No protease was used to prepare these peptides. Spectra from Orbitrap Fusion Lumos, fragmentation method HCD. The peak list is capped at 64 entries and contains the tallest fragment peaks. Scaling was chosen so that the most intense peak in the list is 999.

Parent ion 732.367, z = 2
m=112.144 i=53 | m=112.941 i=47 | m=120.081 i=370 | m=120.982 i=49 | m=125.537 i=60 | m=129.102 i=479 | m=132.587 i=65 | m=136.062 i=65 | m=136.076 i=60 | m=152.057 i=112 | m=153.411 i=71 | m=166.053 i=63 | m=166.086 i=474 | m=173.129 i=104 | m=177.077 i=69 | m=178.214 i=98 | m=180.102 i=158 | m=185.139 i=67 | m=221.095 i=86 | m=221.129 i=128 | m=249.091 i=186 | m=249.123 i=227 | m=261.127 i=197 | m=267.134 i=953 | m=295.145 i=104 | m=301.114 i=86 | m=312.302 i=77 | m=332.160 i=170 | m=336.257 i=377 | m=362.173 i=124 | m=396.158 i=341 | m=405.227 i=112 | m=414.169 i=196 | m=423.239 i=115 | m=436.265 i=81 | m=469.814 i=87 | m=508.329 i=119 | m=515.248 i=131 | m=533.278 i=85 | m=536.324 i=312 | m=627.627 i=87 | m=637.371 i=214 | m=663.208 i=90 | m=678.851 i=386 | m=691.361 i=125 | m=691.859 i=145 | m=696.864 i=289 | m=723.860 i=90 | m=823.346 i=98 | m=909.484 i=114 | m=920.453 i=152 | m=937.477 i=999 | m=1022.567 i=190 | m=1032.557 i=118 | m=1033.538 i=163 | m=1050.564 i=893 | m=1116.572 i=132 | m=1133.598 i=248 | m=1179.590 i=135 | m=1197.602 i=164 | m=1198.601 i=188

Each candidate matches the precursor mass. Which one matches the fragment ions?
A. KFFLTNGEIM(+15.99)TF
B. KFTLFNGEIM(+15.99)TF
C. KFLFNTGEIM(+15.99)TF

Answer: A, KFFLTNGEIM(+15.99)TF. Per candidate, the matched b and y ions number 9 for A, 7 for B and 7 for C.

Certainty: confident, 99%
What each peak is: 937.477 is b8; 267.134 is y2; 1050.564 is b9; 166.086 is y1; 120.081 is Imm-F; 396.158 is y3-H2O; 536.324 is b4; 1133.598 is b10-CH4SO; 249.123 is y2-H2O; 637.371 is b5; 261.127 is internal-IM(+15.99); 414.169 is y3; 1022.567 is a9; 1198.601 is b10 13C; 249.091 is internal-M(+15.99)T; 1197.602 is b10; 1033.538 is b9-NH3; 920.453 is b8-NH3; 1179.590 is b10-H2O; 362.173 is internal-IM(+15.99)T; 508.329 is a4; 1032.557 is b9-H2O; 423.239 is b3; 909.484 is a8; 405.227 is b3-H2O; 295.145 is internal-FF; 723.860 is p-NH3(2+); 301.114 is internal-NGE; 221.095 is internal-M(+15.99)T-CO